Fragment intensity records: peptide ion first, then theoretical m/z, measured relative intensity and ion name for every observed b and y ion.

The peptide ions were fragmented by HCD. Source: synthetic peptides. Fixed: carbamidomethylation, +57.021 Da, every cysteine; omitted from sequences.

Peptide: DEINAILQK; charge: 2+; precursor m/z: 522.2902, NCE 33
m/z=147.113 | height=26 | ion=y1
m/z=245.077 | height=100 | ion=b2
m/z=275.171 | height=26 | ion=y2
m/z=358.161 | height=5 | ion=b3
m/z=388.255 | height=51 | ion=y3
m/z=400.255 | height=2 | ion=y7^2
m/z=472.204 | height=3 | ion=b4
m/z=501.340 | height=19 | ion=y4
m/z=543.241 | height=10 | ion=b5
m/z=572.377 | height=32 | ion=y5
m/z=686.420 | height=85 | ion=y6
m/z=799.504 | height=38 | ion=y7

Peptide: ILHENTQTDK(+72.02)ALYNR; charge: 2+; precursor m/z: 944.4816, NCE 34
m/z=175.119 | height=38 | ion=y1
m/z=289.162 | height=16 | ion=y2
m/z=364.234 | height=88 | ion=b3
m/z=452.225 | height=26 | ion=y3
m/z=493.277 | height=25 | ion=b4
m/z=565.309 | height=16 | ion=y4
m/z=607.320 | height=11 | ion=b5
m/z=636.346 | height=21 | ion=y5
m/z=708.367 | height=8 | ion=b6
m/z=831.398 | height=73 | ion=y13^2
m/z=836.462 | height=74 | ion=y6
m/z=887.940 | height=7 | ion=y14^2
m/z=951.489 | height=22 | ion=y7
m/z=1052.537 | height=48 | ion=y8
m/z=1180.596 | height=35 | ion=y9
m/z=1252.617 | height=6 | ion=b10
m/z=1281.643 | height=49 | ion=y10
m/z=1323.654 | height=8 | ion=b11
m/z=1395.686 | height=100 | ion=y11
m/z=1524.729 | height=96 | ion=y12
m/z=1661.788 | height=14 | ion=y13

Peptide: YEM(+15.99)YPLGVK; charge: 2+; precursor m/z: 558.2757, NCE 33
m/z=147.113 | height=100 | ion=y1
m/z=246.181 | height=23 | ion=y2
m/z=293.113 | height=17 | ion=b2
m/z=303.203 | height=14 | ion=y3
m/z=412.223 | height=10 | ion=y7^2
m/z=416.287 | height=4 | ion=y4
m/z=440.149 | height=12 | ion=b3
m/z=513.340 | height=49 | ion=y5
m/z=676.403 | height=26 | ion=y6
m/z=823.438 | height=22 | ion=y7
m/z=952.481 | height=11 | ion=y8

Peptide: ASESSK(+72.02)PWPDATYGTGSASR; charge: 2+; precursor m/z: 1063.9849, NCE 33
m/z=159.076 | height=13 | ion=b2
m/z=175.119 | height=41 | ion=y1
m/z=288.119 | height=13 | ion=b3
m/z=375.151 | height=8 | ion=b4
m/z=477.242 | height=14 | ion=y5
m/z=579.259 | height=10 | ion=b10^2
m/z=635.311 | height=20 | ion=y7
m/z=662.299 | height=6 | ion=b6
m/z=798.374 | height=19 | ion=y8
m/z=899.422 | height=19 | ion=y9
m/z=970.459 | height=58 | ion=y10
m/z=1085.486 | height=8 | ion=y11
m/z=1182.539 | height=100 | ion=y12
m/z=1368.618 | height=8 | ion=y13
m/z=1465.671 | height=96 | ion=y14

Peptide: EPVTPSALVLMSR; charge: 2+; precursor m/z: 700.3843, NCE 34
m/z=175.119 | height=56 | ion=y1
m/z=227.103 | height=13 | ion=b2
m/z=262.151 | height=39 | ion=y2
m/z=393.191 | height=59 | ion=y3
m/z=506.276 | height=100 | ion=y4
m/z=605.344 | height=75 | ion=y5
m/z=718.428 | height=38 | ion=y6

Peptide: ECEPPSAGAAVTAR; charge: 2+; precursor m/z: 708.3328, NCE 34
m/z=175.119 | height=16 | ion=y1
m/z=246.156 | height=2 | ion=y2
m/z=290.081 | height=13 | ion=b2
m/z=347.204 | height=7 | ion=y3
m/z=419.123 | height=3 | ion=b3
m/z=446.272 | height=5 | ion=y4
m/z=450.749 | height=25 | ion=y10^2
m/z=499.275 | height=100 | ion=y11^2
m/z=517.309 | height=8 | ion=y5
m/z=588.346 | height=5 | ion=y6
m/z=645.368 | height=28 | ion=y7
m/z=716.405 | height=16 | ion=y8
m/z=771.298 | height=1 | ion=b7
m/z=803.437 | height=21 | ion=y9
m/z=900.490 | height=53 | ion=y10
m/z=997.543 | height=77 | ion=y11
m/z=1126.585 | height=10 | ion=y12

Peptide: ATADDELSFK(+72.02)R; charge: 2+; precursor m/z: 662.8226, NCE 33
m/z=173.092 | height=39 | ion=b2
m/z=175.119 | height=27 | ion=y1
m/z=244.129 | height=3 | ion=b3
m/z=359.156 | height=5 | ion=b4
m/z=375.235 | height=13 | ion=y2
m/z=474.183 | height=4 | ion=b5
m/z=522.303 | height=27 | ion=y3
m/z=541.262 | height=2 | ion=y8^2
m/z=603.226 | height=3 | ion=b6
m/z=609.336 | height=100 | ion=y4
m/z=716.310 | height=1 | ion=b7
m/z=722.420 | height=69 | ion=y5
m/z=851.462 | height=46 | ion=y6
m/z=966.489 | height=54 | ion=y7
m/z=1081.516 | height=70 | ion=y8
m/z=1152.553 | height=74 | ion=y9
m/z=1253.601 | height=3 | ion=y10

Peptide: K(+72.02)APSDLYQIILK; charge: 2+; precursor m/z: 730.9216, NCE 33
m/z=147.113 | height=46 | ion=y1
m/z=260.197 | height=31 | ion=y2
m/z=272.160 | height=46 | ion=b2
m/z=369.213 | height=9 | ion=b3
m/z=373.281 | height=15 | ion=y3
m/z=486.365 | height=15 | ion=y4
m/z=595.345 | height=38 | ion=y10^2
m/z=614.424 | height=14 | ion=y5
m/z=684.356 | height=8 | ion=b6
m/z=777.487 | height=25 | ion=y6
m/z=890.571 | height=16 | ion=y7
m/z=1005.598 | height=24 | ion=y8
m/z=1092.630 | height=42 | ion=y9
m/z=1189.683 | height=100 | ion=y10
m/z=1260.720 | height=9 | ion=y11

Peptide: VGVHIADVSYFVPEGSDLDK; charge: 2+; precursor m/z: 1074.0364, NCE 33
m/z=147.113 | height=15 | ion=y1
m/z=262.140 | height=11 | ion=y2
m/z=375.224 | height=7 | ion=y3
m/z=393.224 | height=49 | ion=b4
m/z=490.251 | height=5 | ion=y4
m/z=506.309 | height=19 | ion=b5
m/z=577.283 | height=4 | ion=y5
m/z=577.346 | height=7 | ion=b6
m/z=634.304 | height=15 | ion=y6
m/z=692.373 | height=20 | ion=b7
m/z=791.441 | height=15 | ion=b8
m/z=860.400 | height=100 | ion=y8
m/z=878.473 | height=8 | ion=b9
m/z=946.457 | height=6 | ion=y17^2
m/z=959.468 | height=13 | ion=y9
m/z=1041.536 | height=11 | ion=b10
m/z=1106.536 | height=8 | ion=y10
m/z=1188.605 | height=15 | ion=b11
m/z=1269.600 | height=6 | ion=y11
m/z=1287.673 | height=16 | ion=b12
m/z=1356.632 | height=13 | ion=y12
m/z=1455.700 | height=5 | ion=y13
m/z=1570.727 | height=8 | ion=y14
m/z=1641.764 | height=15 | ion=y15

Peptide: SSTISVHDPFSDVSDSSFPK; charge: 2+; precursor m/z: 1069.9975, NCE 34
m/z=147.113 | height=28 | ion=y1
m/z=244.166 | height=100 | ion=y2
m/z=276.119 | height=15 | ion=b3
m/z=565.298 | height=16 | ion=y5
m/z=608.280 | height=16 | ion=y11^2
m/z=712.362 | height=16 | ion=b7
m/z=767.357 | height=22 | ion=y7
m/z=827.389 | height=40 | ion=b8
m/z=866.425 | height=14 | ion=y8
m/z=1068.484 | height=17 | ion=y10
m/z=1071.510 | height=11 | ion=b10
m/z=1273.570 | height=15 | ion=b12
m/z=1312.606 | height=86 | ion=y12
m/z=1427.633 | height=34 | ion=y13
m/z=1564.691 | height=30 | ion=y14
m/z=1750.792 | height=9 | ion=y16

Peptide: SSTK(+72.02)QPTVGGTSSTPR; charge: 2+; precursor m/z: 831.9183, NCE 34
m/z=175.071 | height=2 | ion=b2
m/z=175.119 | height=8 | ion=y1
m/z=272.172 | height=5 | ion=y2
m/z=373.219 | height=1 | ion=y3
m/z=431.225 | height=1 | ion=y9^2
m/z=460.251 | height=1 | ion=y4
m/z=476.235 | height=4 | ion=b4
m/z=530.275 | height=3 | ion=y11^2
m/z=547.283 | height=3 | ion=y5
m/z=604.294 | height=2 | ion=b5
m/z=705.353 | height=3 | ion=y7
m/z=762.374 | height=24 | ion=y8
m/z=861.442 | height=6 | ion=y9
m/z=958.484 | height=1 | ion=b9
m/z=962.490 | height=5 | ion=y10
m/z=1015.505 | height=5 | ion=b10
m/z=1059.543 | height=100 | ion=y11
m/z=1187.601 | height=13 | ion=y12
m/z=1387.718 | height=1 | ion=y13

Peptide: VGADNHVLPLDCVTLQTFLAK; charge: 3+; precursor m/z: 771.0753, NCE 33
m/z=147.113 | height=18 | ion=y1
m/z=157.097 | height=11 | ion=b2
m/z=218.150 | height=14 | ion=y2
m/z=228.134 | height=5 | ion=b3
m/z=331.234 | height=16 | ion=y3
m/z=343.161 | height=4 | ion=b4
m/z=347.169 | height=2 | ion=b7^2
m/z=403.711 | height=5 | ion=b8^2
m/z=452.238 | height=11 | ion=b9^2
m/z=478.302 | height=16 | ion=y4
m/z=508.780 | height=5 | ion=b10^2
m/z=566.293 | height=3 | ion=b11^2
m/z=579.350 | height=21 | ion=y5
m/z=594.263 | height=28 | ion=b6
m/z=646.309 | height=4 | ion=b12^2
m/z=693.331 | height=40 | ion=b7
m/z=707.409 | height=30 | ion=y6
m/z=746.367 | height=3 | ion=b14^2
m/z=753.405 | height=3 | ion=y13^2
m/z=806.416 | height=100 | ion=b8
m/z=820.493 | height=28 | ion=y7
m/z=921.540 | height=70 | ion=y8
m/z=1016.552 | height=12 | ion=b10
m/z=1020.609 | height=19 | ion=y9
m/z=1131.579 | height=30 | ion=b11
m/z=1180.639 | height=10 | ion=y10
m/z=1291.610 | height=11 | ion=b12
m/z=1295.666 | height=10 | ion=y11
m/z=1390.678 | height=2 | ion=b13
m/z=1408.750 | height=3 | ion=y12

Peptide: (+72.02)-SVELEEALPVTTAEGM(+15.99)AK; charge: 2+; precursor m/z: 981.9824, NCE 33
m/z=147.113 | height=5 | ion=y1
m/z=218.150 | height=3 | ion=y2
m/z=259.129 | height=21 | ion=b2
m/z=388.171 | height=100 | ion=b3
m/z=422.207 | height=11 | ion=y4
m/z=501.255 | height=52 | ion=b4
m/z=551.249 | height=5 | ion=y5
m/z=622.286 | height=6 | ion=y6
m/z=630.298 | height=36 | ion=b5
m/z=723.334 | height=5 | ion=y7
m/z=759.341 | height=15 | ion=b6
m/z=824.382 | height=9 | ion=y8
m/z=830.378 | height=6 | ion=b7
m/z=1020.503 | height=61 | ion=y10
m/z=1133.587 | height=14 | ion=y11
m/z=1204.624 | height=6 | ion=y12

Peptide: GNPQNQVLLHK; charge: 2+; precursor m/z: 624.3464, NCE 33
m/z=147.113 | height=18 | ion=y1
m/z=172.072 | height=15 | ion=b2
m/z=269.124 | height=7 | ion=b3
m/z=284.172 | height=34 | ion=y2
m/z=397.256 | height=19 | ion=y3
m/z=490.288 | height=5 | ion=y8^2
m/z=510.340 | height=15 | ion=y4
m/z=538.814 | height=100 | ion=y9^2
m/z=595.836 | height=2 | ion=y10^2
m/z=609.408 | height=9 | ion=y5
m/z=737.467 | height=7 | ion=y6
m/z=738.353 | height=2 | ion=b7
m/z=851.510 | height=46 | ion=y7
m/z=964.521 | height=3 | ion=b9
m/z=979.568 | height=13 | ion=y8
m/z=1076.621 | height=23 | ion=y9